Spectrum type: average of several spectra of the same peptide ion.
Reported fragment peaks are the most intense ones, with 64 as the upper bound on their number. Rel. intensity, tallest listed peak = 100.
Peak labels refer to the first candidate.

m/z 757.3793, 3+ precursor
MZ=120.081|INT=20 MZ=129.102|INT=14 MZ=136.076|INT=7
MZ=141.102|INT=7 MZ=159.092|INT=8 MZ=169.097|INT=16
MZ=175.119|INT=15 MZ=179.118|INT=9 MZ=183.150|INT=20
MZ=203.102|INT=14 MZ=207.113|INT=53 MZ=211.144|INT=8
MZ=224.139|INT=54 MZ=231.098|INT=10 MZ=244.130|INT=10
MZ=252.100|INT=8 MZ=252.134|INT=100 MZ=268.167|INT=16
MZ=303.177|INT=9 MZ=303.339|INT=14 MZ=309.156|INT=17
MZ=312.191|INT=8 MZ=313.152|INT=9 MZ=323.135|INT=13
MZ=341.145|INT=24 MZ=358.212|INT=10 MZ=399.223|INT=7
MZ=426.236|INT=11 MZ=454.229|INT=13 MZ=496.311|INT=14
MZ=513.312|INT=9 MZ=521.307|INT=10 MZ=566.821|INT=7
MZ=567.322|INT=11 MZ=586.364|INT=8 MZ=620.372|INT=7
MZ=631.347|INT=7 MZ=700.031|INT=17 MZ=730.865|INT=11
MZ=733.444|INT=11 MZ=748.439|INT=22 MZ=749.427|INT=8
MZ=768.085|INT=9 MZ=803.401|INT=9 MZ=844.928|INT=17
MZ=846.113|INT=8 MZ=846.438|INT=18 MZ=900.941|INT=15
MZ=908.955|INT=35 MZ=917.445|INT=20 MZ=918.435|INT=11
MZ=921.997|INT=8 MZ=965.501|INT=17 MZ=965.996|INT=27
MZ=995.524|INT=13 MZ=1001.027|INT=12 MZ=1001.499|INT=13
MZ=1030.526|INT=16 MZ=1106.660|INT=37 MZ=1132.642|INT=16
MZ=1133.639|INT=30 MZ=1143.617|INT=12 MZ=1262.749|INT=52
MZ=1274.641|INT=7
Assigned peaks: 175.12 = y1, 303.18 = y2, 252.13 = y4^2, 631.35 = y5, 803.40 = y7, 917.45 = y8, 1030.53 = y9, 1143.62 = y10, 1274.64 = y11, 730.87 = y12^2, 844.93 = y14^2, 908.96 = y15^2, 965.50 = y16^2, 1001.03 = y17^2, 700.03 = y18^3, 341.15 = b4, 454.23 = b5, 252.10 = b3-H2O, 323.14 = b4-H2O, 313.15 = a4, 426.24 = a5, 358.21 = int MLL, 159.09 = immonium W, 918.44 = y8+i, 966.00 = y16^2+i
Sequence: N(+0.98)GPAIQDLWMLLNGDKAEQR 0.99
Mods: deamidation on N1
Molecular formula: C98H156N28O32S
Order not fixed by the main ion series: N1-G2, D7-L8, G14-D15, A17-E18

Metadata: Organism(s): Escherichia coli. The method of fragmentation was HCD.